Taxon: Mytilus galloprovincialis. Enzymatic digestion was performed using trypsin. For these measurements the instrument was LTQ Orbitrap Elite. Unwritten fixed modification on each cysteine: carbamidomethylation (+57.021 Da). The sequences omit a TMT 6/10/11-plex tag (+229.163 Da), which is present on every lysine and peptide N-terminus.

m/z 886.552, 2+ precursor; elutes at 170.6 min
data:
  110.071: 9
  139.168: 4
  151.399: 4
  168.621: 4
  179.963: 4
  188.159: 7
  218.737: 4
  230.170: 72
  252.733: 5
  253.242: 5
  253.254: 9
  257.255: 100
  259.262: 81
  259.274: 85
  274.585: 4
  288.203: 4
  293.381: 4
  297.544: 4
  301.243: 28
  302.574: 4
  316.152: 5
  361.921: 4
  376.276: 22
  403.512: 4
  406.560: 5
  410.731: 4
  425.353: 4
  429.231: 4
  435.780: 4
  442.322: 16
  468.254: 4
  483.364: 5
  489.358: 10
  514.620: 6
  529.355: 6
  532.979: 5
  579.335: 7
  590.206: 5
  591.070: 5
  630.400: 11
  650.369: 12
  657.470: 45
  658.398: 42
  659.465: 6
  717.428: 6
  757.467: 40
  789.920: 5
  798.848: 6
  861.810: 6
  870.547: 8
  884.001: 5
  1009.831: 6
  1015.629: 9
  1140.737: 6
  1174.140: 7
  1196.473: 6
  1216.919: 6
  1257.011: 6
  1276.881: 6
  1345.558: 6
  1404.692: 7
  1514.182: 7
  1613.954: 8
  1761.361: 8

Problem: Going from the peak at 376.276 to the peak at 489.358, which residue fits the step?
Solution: The match is leucine or isoleucine (L/I): gap 113.082, residue mass 113.084.

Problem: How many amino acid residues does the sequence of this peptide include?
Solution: 12 residues long.

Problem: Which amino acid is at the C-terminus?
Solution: K (lysine).

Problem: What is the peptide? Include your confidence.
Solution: VLSEVIENGLLK, probability 99%

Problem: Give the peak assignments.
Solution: 230.170 (tag ion), 301.243 (a1), 316.152 (SEV internal), 376.276 (y1), 429.231 (LSEV internal), 442.322 (b2), 489.358 (y2), 529.355 (b3), 630.400 (a4), 658.398 (b4), 659.465 (y4), 757.467 (b5), 870.547 (b6), 1015.629 (y7)

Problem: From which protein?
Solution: Uncharacterized protein (MGAL_10B021028, A0A8B6HNG0), residues 223 to 234; the same sequence is also encoded elsewhere (other genes: 1).

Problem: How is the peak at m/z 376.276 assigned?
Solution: m/z 376.276 is y1: the last residue (K), charge 1+.

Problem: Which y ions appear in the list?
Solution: y1, y2, y4 and y7.

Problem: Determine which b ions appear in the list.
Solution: b2, b3, b4, b5 and b6.